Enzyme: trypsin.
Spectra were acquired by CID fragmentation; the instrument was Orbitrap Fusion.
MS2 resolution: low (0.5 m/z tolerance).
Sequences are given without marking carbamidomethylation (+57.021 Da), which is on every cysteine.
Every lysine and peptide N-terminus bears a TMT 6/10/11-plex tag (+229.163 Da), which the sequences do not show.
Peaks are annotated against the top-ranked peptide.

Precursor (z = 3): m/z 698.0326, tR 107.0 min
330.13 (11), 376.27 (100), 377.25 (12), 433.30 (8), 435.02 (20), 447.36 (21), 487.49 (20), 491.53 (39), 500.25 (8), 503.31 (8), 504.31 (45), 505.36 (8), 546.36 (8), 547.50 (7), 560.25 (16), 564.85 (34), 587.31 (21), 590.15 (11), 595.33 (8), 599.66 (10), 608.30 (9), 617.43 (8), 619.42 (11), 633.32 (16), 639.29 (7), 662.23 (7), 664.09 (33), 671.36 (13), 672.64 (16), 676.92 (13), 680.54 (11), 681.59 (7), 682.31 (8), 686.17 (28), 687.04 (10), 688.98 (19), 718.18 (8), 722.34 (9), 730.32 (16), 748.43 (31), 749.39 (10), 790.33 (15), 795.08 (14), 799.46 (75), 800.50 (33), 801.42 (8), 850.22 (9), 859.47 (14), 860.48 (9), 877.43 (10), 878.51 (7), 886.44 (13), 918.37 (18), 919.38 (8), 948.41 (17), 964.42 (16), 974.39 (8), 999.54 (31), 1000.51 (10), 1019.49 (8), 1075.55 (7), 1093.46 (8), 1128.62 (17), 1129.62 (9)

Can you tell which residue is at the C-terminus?
Lysine, written K.

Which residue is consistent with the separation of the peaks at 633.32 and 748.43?
Taking the difference yields 115.11, in agreement with aspartate (D), residue mass 115.03.

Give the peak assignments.
ion	m/z
y1 +K	376.27
y2 +Q	504.31
y3 +E	633.32
y4 +D	748.43
y5 +E	877.43
y6 +S	964.42
y7 +E	1093.46
b4	587.31
b6 +LV	799.46
b7 +S	886.44
b8 +I	999.54
b8^2	500.25
b9 +E	1128.62
b9^2	564.85
b10^2 +S	608.30
b13^2 +EDE	795.08
y7-H2O	1075.55
b8-H2O^2	491.53
b11-H2O^2	664.09
b12^2 or y4-H2O	730.32
y1 13C	377.25
y2 13C	505.36
y4 13C	749.39
b6 13C	800.50
y5 13C	878.51
b8 13C	1000.51
b9 13C	1129.62

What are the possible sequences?
DGGQLVSIESEDEQK
P(correct): 99%

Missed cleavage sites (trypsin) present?
No, none.

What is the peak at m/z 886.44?
At m/z 886.44: b7, corresponding to the first 7 residues (DGGQLVS), charge 1+.

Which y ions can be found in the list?
y1, y2, y3, y4, y5, y6 and y7.

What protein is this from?
Layilin (LAYN, Q6UX15), residues 74 to 88.